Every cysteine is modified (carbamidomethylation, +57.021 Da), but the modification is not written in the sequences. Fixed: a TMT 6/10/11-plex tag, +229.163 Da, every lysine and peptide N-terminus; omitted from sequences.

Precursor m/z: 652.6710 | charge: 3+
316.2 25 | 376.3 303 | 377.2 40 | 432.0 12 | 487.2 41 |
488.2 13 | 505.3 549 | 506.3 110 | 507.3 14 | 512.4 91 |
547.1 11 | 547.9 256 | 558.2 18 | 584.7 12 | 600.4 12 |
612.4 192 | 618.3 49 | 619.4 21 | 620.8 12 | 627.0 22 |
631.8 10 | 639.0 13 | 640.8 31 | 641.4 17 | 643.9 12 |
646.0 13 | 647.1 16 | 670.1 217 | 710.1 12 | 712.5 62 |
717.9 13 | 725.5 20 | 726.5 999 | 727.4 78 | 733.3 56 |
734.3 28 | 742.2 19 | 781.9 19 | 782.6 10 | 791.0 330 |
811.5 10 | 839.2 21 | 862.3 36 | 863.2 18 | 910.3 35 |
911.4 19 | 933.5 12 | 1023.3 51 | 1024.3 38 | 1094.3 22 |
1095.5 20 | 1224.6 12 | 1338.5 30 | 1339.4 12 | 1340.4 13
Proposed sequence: S(+79.97)LEAEALAEDIEK
Conf.: confident, 99%
Other possibilities: none close
Modifications: phosphorylation on S1
Chemical formula: C76[13C]8H141N16[15N]2O32P
Theoretical neutral mass: 1954.9906 Da
Explained intensity: 87%
Source protein: SLIT-ROBO Rho GTPase-activating protein 3 (Srgap3, Q812A2)
Organism: Mus musculus
Neutral mass: 1954.991 Da
Residues whose order the peaks leave open: S1-E5
Assignments:
mz,ion
376.3,y1 +K
505.3,y2 +E
618.3,y3 +I
733.3,y4 +D
862.3,y5 +E
839.2,b5
910.3,b6 +A
1023.3,b7 +L
512.4,b7^2
1094.3,b8 +A
547.9,b8^2
612.4,b9^2 +E
1338.5,b10 +D
670.1,b10^2
726.5,b11^2 +I
791.0,b12^2 +E
487.2,y2-H2O
377.2,y1+i
488.2,y2-H2O+i
506.3,y2+i
619.4,y3+i
734.3,y4+i
863.2,y5+i
911.4,b6+i
1024.3,b7+i
1339.4,b10+i

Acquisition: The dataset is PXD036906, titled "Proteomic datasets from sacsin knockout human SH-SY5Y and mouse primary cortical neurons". The sample analysed here came from Mus musculus. For digestion, trypsin was used. MS/MS fragmentation: CID. Fragments were measured at unit resolution, so match them within 0.5 m/z.